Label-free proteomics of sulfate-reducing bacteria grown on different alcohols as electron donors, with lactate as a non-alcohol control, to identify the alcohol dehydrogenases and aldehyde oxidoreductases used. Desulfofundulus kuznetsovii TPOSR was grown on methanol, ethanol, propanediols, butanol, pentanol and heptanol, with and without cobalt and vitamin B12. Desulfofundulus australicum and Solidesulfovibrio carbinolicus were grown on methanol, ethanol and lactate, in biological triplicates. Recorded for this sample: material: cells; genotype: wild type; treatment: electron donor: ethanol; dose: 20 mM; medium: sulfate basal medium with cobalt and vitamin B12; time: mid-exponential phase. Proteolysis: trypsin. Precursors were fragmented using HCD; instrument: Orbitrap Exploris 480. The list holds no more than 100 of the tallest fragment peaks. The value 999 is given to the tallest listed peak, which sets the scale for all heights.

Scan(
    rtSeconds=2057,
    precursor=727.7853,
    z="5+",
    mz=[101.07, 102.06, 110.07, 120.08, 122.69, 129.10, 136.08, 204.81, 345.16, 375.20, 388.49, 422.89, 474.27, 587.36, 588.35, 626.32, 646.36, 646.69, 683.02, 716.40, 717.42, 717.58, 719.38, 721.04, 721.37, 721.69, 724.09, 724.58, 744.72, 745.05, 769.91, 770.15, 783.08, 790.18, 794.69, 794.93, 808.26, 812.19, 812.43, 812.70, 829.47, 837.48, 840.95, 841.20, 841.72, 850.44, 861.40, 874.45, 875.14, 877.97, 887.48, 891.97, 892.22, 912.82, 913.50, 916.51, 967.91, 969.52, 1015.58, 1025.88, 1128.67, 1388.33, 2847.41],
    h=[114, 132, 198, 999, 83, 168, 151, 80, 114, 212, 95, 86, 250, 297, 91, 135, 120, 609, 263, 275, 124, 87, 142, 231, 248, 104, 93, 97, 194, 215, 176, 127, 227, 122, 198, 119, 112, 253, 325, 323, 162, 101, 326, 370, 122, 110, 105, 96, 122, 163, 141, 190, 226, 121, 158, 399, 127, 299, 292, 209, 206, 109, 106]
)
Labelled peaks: 101.07 is a2+, 102.06 is imm E, 110.07 is imm H, 120.08 is imm F, 136.08 is imm Y, 375.20 is y3+, 474.27 is y4+, 587.36 is y5+, 716.40 is y6+, 829.47 is y7+, 875.14 is y23+++, 912.82 is y24+++, 916.51 is y8+, 1015.58 is y9+, 1025.88 is y27+++, 1128.67 is y10+
Interpretation: AGFNAVTTHITAVDRAHFYPEHALVSLELVAER (strong, 90%)
Chemical formula: C164H252N46O48 | Explained intensity: 34% | Cleavages seen: 11 of 32